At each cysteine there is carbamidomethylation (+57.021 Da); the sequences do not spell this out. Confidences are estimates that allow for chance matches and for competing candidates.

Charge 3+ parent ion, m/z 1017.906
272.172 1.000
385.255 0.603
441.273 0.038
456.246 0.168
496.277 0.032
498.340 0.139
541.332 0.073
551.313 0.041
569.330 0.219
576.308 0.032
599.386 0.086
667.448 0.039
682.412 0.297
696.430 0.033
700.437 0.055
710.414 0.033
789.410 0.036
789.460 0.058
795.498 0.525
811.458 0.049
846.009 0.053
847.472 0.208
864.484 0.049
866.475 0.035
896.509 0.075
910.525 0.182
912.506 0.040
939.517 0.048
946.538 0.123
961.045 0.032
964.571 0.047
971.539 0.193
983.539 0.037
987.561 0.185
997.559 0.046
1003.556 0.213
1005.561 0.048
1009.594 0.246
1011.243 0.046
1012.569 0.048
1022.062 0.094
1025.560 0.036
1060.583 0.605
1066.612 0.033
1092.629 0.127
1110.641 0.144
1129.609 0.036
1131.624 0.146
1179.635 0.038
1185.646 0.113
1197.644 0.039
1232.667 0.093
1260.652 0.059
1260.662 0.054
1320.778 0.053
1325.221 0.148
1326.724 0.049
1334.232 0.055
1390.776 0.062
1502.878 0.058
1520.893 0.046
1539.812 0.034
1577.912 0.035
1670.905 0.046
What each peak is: y2 (272.172); y3 (385.255); internal-LLDV (441.273); b4 (456.246); y4 (498.340); a5 (541.332); b5-H2O (551.313); b5 (569.330); y5 (599.386); b6 (682.412); y6 (700.437); b7 (795.498); y7 (847.472); y17(2+) (866.475); b8 (910.525); y8 (946.538); y19(2+) (971.539); y9 (1003.556); b9 (1009.594); y20(2+) (1022.062); y10 (1060.583); b10-H2O (1092.629); b10 (1110.641); y11 (1131.624); y23(2+) (1185.646); y12 (1232.667); b12 (1320.778); b13-NH3 (1390.776); b14-H2O (1502.878); b14 (1520.893); b15 (1577.912)
Best candidate: VQDLLLLDVTPLSLGLETAGGVM[Oxidation]TTLIPR (confidence 0.99)
Chemical formula: C136H235N33O43S
Bond coverage: 21 of 28
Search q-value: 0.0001
Protein match: Heat shock 70 kDa protein 1 (HSP70-1, P22953)
Residues whose order the peaks leave open: V1-L4, P11-L12, S13-L14, L16-E17, P28-R29

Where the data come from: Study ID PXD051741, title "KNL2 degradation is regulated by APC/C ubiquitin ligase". This sample is of Arabidopsis thaliana origin. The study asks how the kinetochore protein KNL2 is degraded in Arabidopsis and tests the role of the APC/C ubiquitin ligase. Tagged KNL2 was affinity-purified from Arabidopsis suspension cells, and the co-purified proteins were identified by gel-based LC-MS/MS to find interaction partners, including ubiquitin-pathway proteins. Recorded for this sample: extract: IgG bead affinity purification, in-gel tryptic digest. Digestion: trypsin. The spectra were recorded on maXis.